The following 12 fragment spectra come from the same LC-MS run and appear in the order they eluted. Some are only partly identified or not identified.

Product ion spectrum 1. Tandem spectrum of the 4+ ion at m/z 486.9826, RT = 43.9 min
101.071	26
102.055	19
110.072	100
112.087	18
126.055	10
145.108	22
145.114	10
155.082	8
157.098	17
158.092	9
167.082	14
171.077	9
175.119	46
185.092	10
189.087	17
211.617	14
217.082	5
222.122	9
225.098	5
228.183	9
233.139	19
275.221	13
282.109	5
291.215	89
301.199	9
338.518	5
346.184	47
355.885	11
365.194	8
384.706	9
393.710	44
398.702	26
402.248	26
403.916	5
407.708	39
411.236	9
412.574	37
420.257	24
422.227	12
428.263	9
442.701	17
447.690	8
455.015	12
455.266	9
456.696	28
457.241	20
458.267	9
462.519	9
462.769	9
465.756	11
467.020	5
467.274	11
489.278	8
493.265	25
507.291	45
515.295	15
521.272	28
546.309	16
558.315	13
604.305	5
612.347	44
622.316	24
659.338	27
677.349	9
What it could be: {"[iTRAQ4plex]-HAS[Phospho]APSHVQPSDSEK[iTRAQ4plex]": "90%", "[iTRAQ4plex]-HASAPS[Phospho]HVQPSDSEK[iTRAQ4plex]": "5%"}
The peaks do not settle the modification site.
Fragment assignments (first sequence):
* 101.071 = imm(Q)
* 102.055 = imm(E)
* 110.072 = imm(H)
* 145.108 = intact tag
* 157.098 = int PS-CO
* 167.082 = int PS-H2O
* 185.092 = int PS
* 189.087 = int SE-CO
* 211.617 = b3-H3PO4 2+
* 217.082 = int SE
* 225.098 = int SH
* 291.215 = y1
* 365.194 = int HVQ
* 402.248 = y2-H2O
* 407.708 = b7-H3PO4 2+
* 420.257 = y2
* 422.227 = b3-H3PO4
* 447.690 = b7-H2O 2+
* 456.696 = b7 2+
* 457.241 = b8-H3PO4 2+
* 489.278 = y3-H2O
* 493.265 = b4-H3PO4
* 507.291 = y3
* 521.272 = b9-H3PO4 2+
* 604.305 = y4-H2O
* 622.316 = y4
* 677.349 = b6-H3PO4

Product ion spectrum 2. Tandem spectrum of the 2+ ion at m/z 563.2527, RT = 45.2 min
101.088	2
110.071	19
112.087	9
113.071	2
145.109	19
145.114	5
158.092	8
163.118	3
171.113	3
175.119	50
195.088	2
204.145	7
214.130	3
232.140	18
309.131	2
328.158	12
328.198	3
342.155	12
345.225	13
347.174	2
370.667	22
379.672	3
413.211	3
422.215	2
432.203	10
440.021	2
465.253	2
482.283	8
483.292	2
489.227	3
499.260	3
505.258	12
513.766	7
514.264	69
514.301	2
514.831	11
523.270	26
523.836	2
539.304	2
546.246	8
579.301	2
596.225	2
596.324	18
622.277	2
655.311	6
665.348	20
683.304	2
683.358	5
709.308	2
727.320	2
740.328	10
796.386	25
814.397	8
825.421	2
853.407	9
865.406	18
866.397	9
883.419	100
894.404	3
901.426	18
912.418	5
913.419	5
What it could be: {"[iTRAQ4plex]-SMS[Phospho]GGHGLR": "55%", "[iTRAQ4plex]-S[Phospho]MSGGHGLR": "45%"}
The peaks do not settle the modification site.
Fragment assignments (first sequence):
* 110.071 = imm(H)
* 112.087 = imm(R-NH3)
* 145.109 = intact tag
* 158.092 = y1-NH3
* 171.113 = int GL
* 175.119 = y1
* 195.088 = int GH
* 204.145 = a1
* 232.140 = b1
* 309.131 = int GGHG
* 328.198 = y3-NH3
* 342.155 = b6-H3PO4 2+
* 345.225 = y3
* 370.667 = b7-H3PO4 2+
* 432.203 = b3-H3PO4
* 465.253 = y4-NH3
* 482.283 = y4
* 489.227 = b4-H3PO4
* 514.264 = precursor-H3PO4 2+
* 539.304 = y5
* 546.246 = b5-H3PO4
* 579.301 = y6-NH3
* 596.324 = y6
* 665.348 = y7-H3PO4
* 683.304 = b6-H3PO4
* 740.328 = b7-H3PO4
* 796.386 = y8-H3PO4
* 853.407 = b8-H3PO4

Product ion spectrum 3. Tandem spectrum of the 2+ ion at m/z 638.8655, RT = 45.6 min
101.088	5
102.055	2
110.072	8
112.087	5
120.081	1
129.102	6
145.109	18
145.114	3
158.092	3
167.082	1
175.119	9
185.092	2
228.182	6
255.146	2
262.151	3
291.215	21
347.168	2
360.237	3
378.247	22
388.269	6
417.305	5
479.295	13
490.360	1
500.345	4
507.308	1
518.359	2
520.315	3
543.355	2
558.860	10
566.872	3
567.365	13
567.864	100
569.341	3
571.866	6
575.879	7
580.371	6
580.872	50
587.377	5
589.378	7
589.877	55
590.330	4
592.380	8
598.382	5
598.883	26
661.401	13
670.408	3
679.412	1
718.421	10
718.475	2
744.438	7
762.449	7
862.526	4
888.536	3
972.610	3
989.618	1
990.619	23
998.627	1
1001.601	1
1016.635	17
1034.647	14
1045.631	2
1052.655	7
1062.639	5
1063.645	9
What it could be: {"[iTRAQ4plex]-K[iTRAQ4plex]TS[Phospho]LTSK[iTRAQ4plex]": "80%", "[iTRAQ4plex]-K[iTRAQ4plex]T[Phospho]SLTSK[iTRAQ4plex]": "20%"}
The peaks do not settle the modification site.
Fragment assignments (first sequence):
* 145.109 = intact tag
* 291.215 = y1
* 360.237 = y2-H2O
* 378.247 = y2
* 417.305 = b1
* 479.295 = y3
* 490.360 = a2
* 500.345 = b2-H2O
* 518.359 = b2
* 587.377 = b3-H3PO4
* 589.877 = precursor-H3PO4 2+
* 592.380 = y4
* 661.401 = y5-H3PO4
* 762.449 = y6-H3PO4
* 888.536 = b6-H3PO4

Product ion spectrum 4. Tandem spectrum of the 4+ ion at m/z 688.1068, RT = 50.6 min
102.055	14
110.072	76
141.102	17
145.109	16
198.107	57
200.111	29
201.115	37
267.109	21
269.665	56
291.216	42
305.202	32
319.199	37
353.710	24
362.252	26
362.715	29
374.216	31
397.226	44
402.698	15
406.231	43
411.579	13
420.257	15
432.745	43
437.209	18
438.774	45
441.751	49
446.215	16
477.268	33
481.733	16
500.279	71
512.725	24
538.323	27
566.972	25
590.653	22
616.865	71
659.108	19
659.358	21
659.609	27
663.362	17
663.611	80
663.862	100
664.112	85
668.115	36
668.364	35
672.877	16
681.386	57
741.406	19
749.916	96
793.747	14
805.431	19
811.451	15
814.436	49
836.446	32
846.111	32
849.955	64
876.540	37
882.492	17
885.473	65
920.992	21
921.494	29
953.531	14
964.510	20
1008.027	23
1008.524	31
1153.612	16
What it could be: {"[iTRAQ4plex]-RPAS[Phospho]VSSAAAEHEAREPSK[iTRAQ4plex]EK[iTRAQ4plex]": "98%"}
Fragment assignments:
* 102.055 = imm(E)
* 110.072 = imm(H)
* 145.109 = intact tag
* 267.109 = int EH
* 269.665 = b4-H3PO4 2+
* 291.216 = y1
* 319.199 = b5-H3PO4 2+
* 362.715 = b6-H3PO4 2+
* 402.698 = b6-H2O 2+
* 406.231 = b7-H3PO4 2+
* 411.579 = y8 3+
* 420.257 = y2
* 438.774 = y5 2+
* 441.751 = b8-H3PO4 2+
* 446.215 = b7-H2O 2+
* 477.268 = b9-H3PO4 2+
* 481.733 = b8-H2O 2+
* 500.279 = y10 3+
* 538.323 = b4-H3PO4
* 566.972 = y12 3+
* 590.653 = y13 3+
* 616.865 = y8 2+
* 663.611 = precursor-H3PO4 4+
* 663.862 = precursor-H3PO4 4+ M+1
* 664.112 = precursor-H3PO4 4+ M+2
* 672.877 = y9-NH3 2+
* 681.386 = y9 2+
* 741.406 = y10-NH3 2+
* 749.916 = y10 2+
* 805.431 = y11-H2O 2+
* 811.451 = b7-H3PO4
* 814.436 = y11 2+
* 849.955 = y12 2+
* 876.540 = y5
* 882.492 = b8-H3PO4
* 885.473 = y13 2+
* 920.992 = y14 2+
* 921.494 = y14 2+ M+1
* 953.531 = b9-H3PO4
* 964.510 = y15 2+
* 1008.027 = y16 2+
* 1008.524 = y16 2+ M+1
* 1153.612 = b11-H3PO4

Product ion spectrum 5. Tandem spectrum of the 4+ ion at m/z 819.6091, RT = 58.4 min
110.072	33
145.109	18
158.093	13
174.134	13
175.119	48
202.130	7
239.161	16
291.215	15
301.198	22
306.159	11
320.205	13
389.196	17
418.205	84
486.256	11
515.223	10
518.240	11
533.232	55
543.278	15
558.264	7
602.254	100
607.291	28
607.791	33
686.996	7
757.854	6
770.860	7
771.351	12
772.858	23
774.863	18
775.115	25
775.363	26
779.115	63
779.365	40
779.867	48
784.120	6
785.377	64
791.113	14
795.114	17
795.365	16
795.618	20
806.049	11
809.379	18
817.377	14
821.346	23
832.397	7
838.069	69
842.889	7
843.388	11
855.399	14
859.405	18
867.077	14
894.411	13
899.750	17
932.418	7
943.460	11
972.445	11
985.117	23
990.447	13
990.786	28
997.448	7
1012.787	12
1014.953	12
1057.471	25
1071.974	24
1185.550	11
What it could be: {"[iTRAQ4plex]-GTDDS[Phospho]PK[iTRAQ4plex]NSQEDLQDRHVSSEEM[Oxidation]MR": "90%"}
Fragment assignments:
* 110.072 = imm(H)
* 145.109 = intact tag
* 158.093 = y1-NH3
* 174.134 = a1
* 175.119 = y1
* 202.130 = b1
* 306.159 = y2
* 389.196 = y3-CH4SO
* 418.205 = b3
* 486.256 = b7-H3PO4 2+
* 515.223 = b4-H2O
* 518.240 = y4-CH4SO
* 533.232 = b4
* 543.278 = b8-H3PO4 2+
* 602.254 = b5-H3PO4
* 772.858 = b12-H3PO4 2+
* 785.377 = y13-CH4SO 2+
* 795.114 = precursor-H3PO4 4+
* 795.365 = precursor-H3PO4 4+ M+1
* 795.618 = precursor-H3PO4 4+ M+2
* 817.377 = y13 2+
* 821.346 = y7-CH4SO
* 859.405 = y20 3+
* 1057.471 = y9-CH4SO

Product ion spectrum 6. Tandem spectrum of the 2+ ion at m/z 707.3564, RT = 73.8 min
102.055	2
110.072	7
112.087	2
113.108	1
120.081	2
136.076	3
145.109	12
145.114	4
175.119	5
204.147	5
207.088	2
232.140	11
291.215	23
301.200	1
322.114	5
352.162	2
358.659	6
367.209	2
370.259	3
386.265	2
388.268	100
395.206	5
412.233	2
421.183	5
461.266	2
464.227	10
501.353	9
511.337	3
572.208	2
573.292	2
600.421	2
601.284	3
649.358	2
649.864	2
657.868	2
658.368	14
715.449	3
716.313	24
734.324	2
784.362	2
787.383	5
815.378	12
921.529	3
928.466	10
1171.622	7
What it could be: {"[iTRAQ4plex]-SYS[Phospho]HDVLPK[iTRAQ4plex]": "99%"}
Fragment assignments:
* 110.072 = imm(H)
* 136.076 = imm(Y)
* 145.109 = intact tag
* 204.147 = a1
* 232.140 = b1
* 291.215 = y1
* 352.162 = int HDV
* 358.659 = b5-H3PO4 2+
* 367.209 = a2
* 370.259 = y2-H2O
* 388.268 = y2
* 395.206 = b2
* 461.266 = y7-H3PO4 2+
* 464.227 = b3-H3PO4
* 501.353 = y3
* 600.421 = y4
* 601.284 = b4-H3PO4
* 658.368 = precursor-H3PO4 2+
* 715.449 = y5
* 716.313 = b5-H3PO4
* 815.378 = b6-H3PO4
* 921.529 = y7-H3PO4
* 928.466 = b7-H3PO4

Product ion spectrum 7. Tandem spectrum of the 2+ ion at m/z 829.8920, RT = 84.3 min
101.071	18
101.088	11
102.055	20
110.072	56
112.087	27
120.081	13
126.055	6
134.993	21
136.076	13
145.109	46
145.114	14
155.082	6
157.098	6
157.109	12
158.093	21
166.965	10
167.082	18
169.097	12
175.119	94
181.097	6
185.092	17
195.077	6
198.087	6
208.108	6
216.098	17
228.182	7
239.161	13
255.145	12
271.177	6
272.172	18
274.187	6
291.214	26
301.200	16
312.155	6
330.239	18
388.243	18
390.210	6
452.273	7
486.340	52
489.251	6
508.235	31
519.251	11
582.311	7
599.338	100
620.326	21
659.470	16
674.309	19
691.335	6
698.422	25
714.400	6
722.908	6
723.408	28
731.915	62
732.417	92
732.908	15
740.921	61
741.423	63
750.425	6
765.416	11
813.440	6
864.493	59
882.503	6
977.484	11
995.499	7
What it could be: {"[iTRAQ4plex]-SRQT[Phospho]PS[Phospho]PDVVLR": "85%"}
Fragment assignments:
* 101.071 = imm(Q)
* 112.087 = imm(R-NH3)
* 145.109 = intact tag
* 157.109 = y1-H2O
* 158.093 = y1-NH3
* 175.119 = y1
* 271.177 = y2-NH3
* 312.155 = int PDV
* 388.243 = b2
* 486.340 = y4
* 599.338 = b4-H3PO4
* 698.422 = y6
* 864.493 = y8-H3PO4

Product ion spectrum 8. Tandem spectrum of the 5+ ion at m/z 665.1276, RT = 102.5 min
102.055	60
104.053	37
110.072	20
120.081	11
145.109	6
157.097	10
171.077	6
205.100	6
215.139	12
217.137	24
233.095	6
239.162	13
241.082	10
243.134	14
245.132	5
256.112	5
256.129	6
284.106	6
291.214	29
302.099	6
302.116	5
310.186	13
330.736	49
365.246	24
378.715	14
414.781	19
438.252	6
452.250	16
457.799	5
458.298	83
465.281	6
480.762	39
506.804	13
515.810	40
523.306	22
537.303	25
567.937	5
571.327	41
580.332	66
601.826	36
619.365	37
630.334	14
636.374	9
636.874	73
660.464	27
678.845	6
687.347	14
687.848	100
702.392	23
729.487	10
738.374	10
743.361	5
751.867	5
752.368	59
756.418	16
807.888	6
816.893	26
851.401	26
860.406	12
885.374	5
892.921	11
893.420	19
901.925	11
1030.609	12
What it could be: {"[iTRAQ4plex]-SK[iTRAQ4plex]DHFGLEGDEESTMLEDSVS[Phospho]PK[iTRAQ4plex]K[iTRAQ4plex]": "99%"}
Fragment assignments:
* 102.055 = imm(E)
* 104.053 = imm(M)
* 110.072 = imm(H)
* 120.081 = imm(F)
* 145.109 = intact tag
* 205.100 = int TM-CO
* 215.139 = int LE-CO
* 217.137 = int ML-CO
* 233.095 = int TM
* 243.134 = int LE
* 245.132 = int ML
* 291.214 = y1
* 302.099 = int EGD
* 310.186 = b3 2+
* 330.736 = y3 2+
* 365.246 = y4-H3PO4 2+
* 378.715 = b4 2+
* 414.781 = y5-H3PO4 2+
* 452.250 = b5 2+
* 458.298 = y6-H3PO4 2+
* 480.762 = b6 2+
* 515.810 = y7-H3PO4 2+
* 537.303 = b7 2+
* 580.332 = y8-H3PO4 2+
* 601.826 = b8 2+
* 619.365 = b3
* 630.334 = b9 2+
* 636.874 = y9-H3PO4 2+
* 660.464 = y3
* 678.845 = b10-H2O 2+
* 687.848 = b10 2+
* 702.392 = y10-H3PO4 2+
* 729.487 = y4-H3PO4
* 743.361 = b11-H2O 2+
* 752.368 = b11 2+
* 756.418 = b4
* 807.888 = b12-H2O 2+
* 816.893 = b12 2+
* 851.401 = b13-H2O 2+
* 860.406 = b13 2+
* 901.925 = b14-H2O 2+
* 1030.609 = y7-H3PO4

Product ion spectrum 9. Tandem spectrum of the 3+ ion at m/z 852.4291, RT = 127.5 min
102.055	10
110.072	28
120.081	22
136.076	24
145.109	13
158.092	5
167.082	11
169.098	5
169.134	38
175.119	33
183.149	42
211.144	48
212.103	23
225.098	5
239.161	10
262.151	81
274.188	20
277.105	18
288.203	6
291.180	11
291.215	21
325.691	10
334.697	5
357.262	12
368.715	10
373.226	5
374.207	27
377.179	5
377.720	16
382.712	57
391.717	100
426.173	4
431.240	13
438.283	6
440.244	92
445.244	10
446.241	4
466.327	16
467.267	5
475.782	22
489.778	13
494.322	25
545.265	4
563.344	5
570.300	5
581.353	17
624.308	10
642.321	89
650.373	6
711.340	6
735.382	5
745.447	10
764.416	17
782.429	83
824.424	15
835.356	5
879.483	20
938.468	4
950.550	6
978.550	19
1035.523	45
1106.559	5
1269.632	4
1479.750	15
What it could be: {"[iTRAQ4plex]-VLHSSNPVPLYAPNLS[Phospho]PPADSR": "99%"}
Fragment assignments:
* 110.072 = imm(H)
* 136.076 = imm(Y)
* 145.109 = intact tag
* 158.092 = y1-NH3
* 169.098 = int AP
* 175.119 = y1
* 183.149 = int PL-CO
* 211.144 = int PL
* 212.103 = int NP
* 225.098 = int HS
* 262.151 = y2
* 291.180 = b4 2+
* 325.691 = b5-H2O 2+
* 334.697 = b5 2+
* 357.262 = b2
* 374.207 = int PLY
* 377.179 = y3
* 382.712 = b6-H2O 2+
* 391.717 = b6 2+
* 426.173 = int HSSN
* 431.240 = b7-H2O 2+
* 440.244 = b7 2+
* 445.244 = int PLYA
* 466.327 = a3
* 489.778 = b8 2+
* 494.322 = b3
* 545.265 = y5
* 563.344 = b4-H2O
* 581.353 = b4
* 624.308 = y6-H2O
* 642.321 = y6
* 650.373 = b5-H2O
* 711.340 = y7-H3PO4
* 764.416 = b6-H2O
* 782.429 = b6
* 824.424 = y8-H3PO4
* 879.483 = b7
* 938.468 = y9-H3PO4
* 950.550 = a8
* 978.550 = b8
* 1035.523 = y10-H3PO4
* 1106.559 = y11-H3PO4
* 1269.632 = y12-H3PO4
* 1479.750 = y14-H3PO4

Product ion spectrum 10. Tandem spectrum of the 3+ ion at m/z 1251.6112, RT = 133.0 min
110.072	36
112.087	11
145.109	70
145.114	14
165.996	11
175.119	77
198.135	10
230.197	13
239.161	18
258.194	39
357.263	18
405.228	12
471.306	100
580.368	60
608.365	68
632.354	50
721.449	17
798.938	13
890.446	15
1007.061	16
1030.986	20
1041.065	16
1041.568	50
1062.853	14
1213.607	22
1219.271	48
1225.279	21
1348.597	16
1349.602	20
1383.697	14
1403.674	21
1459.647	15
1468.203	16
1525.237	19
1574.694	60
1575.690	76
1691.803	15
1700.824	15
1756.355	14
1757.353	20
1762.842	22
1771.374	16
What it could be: {"[iTRAQ4plex]-IVNHLEK[iTRAQ4plex]ESQEFLRS[Phospho]PEAEEEEEQVMVR": "85%"}
Fragment assignments:
* 110.072 = imm(H)
* 112.087 = imm(R-NH3)
* 145.109 = intact tag
* 175.119 = y1
* 230.197 = a1
* 258.194 = b1
* 357.263 = b2
* 405.228 = y3
* 471.306 = b3
* 580.368 = a4
* 608.365 = b4
* 632.354 = y5
* 721.449 = b5
* 890.446 = y7
* 1041.065 = b15-H3PO4 2+
* 1348.597 = y11
* 1349.602 = y11 M+1
* 1459.647 = y12-H2O
* 1574.694 = y13
* 1575.690 = y13 M+1

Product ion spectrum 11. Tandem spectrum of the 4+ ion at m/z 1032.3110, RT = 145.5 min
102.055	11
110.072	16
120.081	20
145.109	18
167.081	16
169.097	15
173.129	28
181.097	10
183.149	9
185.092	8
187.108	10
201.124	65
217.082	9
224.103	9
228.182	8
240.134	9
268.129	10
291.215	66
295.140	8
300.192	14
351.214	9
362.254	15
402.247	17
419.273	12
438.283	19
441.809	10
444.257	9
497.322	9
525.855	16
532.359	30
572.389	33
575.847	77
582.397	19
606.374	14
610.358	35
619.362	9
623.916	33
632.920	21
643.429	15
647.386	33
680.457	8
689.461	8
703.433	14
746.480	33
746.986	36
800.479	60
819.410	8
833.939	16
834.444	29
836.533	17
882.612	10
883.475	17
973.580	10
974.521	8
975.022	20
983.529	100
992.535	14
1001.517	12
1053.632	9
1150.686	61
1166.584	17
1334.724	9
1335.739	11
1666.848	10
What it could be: {"[iTRAQ4plex]-RK[iTRAQ4plex]PVLPALTINPT[Phospho]IAEGPSPTSEGASEANLVDLQK[iTRAQ4plex]": "35%", "[iTRAQ4plex]-RK[iTRAQ4plex]PVLPALTINPTIAEGPS[Phospho]PTSEGASEANLVDLQK[iTRAQ4plex]": "30%", "[iTRAQ4plex]-RK[iTRAQ4plex]PVLPALTINPTIAEGPSPTS[Phospho]EGASEANLVDLQK[iTRAQ4plex]": "5%", "[iTRAQ4plex]-RK[iTRAQ4plex]PVLPALTINPTIAEGPSPTSEGAS[Phospho]EANLVDLQK[iTRAQ4plex]": "5%"}
The peaks do not settle the modification site.
Fragment assignments (first sequence):
* 102.055 = imm(E)
* 145.109 = intact tag
* 291.215 = y1
* 402.247 = y2-NH3
* 419.273 = y2
* 441.809 = b5 2+
* 525.855 = b7 2+
* 532.359 = y3
* 582.397 = b8 2+
* 610.358 = int PALTIN
* 623.916 = b9-H2O 2+
* 632.920 = b9 2+
* 647.386 = y4
* 680.457 = b10-H2O 2+
* 689.461 = b10 2+
* 746.480 = b11 2+
* 746.986 = b11 2+ M+1
* 836.533 = b13-H3PO4 2+
* 882.612 = b5
* 973.580 = y7

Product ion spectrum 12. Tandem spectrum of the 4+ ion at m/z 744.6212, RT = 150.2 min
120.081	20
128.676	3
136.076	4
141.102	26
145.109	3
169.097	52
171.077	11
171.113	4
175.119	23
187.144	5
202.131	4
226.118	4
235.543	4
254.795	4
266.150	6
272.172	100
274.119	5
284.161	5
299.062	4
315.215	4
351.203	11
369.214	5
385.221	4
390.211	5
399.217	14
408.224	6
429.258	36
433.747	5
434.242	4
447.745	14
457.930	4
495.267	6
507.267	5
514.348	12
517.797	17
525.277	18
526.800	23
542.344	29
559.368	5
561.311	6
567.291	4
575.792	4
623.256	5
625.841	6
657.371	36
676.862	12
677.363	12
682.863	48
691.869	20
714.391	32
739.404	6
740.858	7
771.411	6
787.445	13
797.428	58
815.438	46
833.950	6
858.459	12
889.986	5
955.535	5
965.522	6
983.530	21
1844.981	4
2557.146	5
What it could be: {"[iTRAQ4plex]-GLNLDGTPALSTLGGFS[Phospho]PASK[iTRAQ4plex]PSS[Phospho]PR": "85%", "[iTRAQ4plex]-GLNLDGTPALSTLGGFS[Phospho]PASK[iTRAQ4plex]PS[Phospho]SPR": "10%"}
The peaks do not settle the modification site.
Fragment assignments (first sequence):
* 120.081 = imm(F)
* 141.102 = int PA-CO
* 145.109 = intact tag
* 169.097 = int PA
* 171.113 = int LG
* 175.119 = y1
* 202.131 = b1
* 272.172 = y2
* 315.215 = b2
* 369.214 = int PALS
* 429.258 = b3
* 514.348 = a4
* 525.277 = y5-H3PO4
* 526.800 = y9-H3PO4 2+
* 542.344 = b4
* 575.792 = y9 2+
* 623.256 = y5
* 657.371 = b5
* 714.391 = b6
* 740.858 = y13-H3PO4 2+
* 787.445 = a7
* 797.428 = b7-H2O
* 815.438 = b7
* 955.535 = a9
* 965.522 = b9-H2O
* 983.530 = b9

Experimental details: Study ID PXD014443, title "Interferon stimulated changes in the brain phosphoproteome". The sample comes from Mus musculus. Conditions of this sample: material: primary astrocytes; extract: singly phosphorylated peptides; fraction: 2. Peptides were generated by digestion with trypsin. What were the spectra measured on? Q Exactive.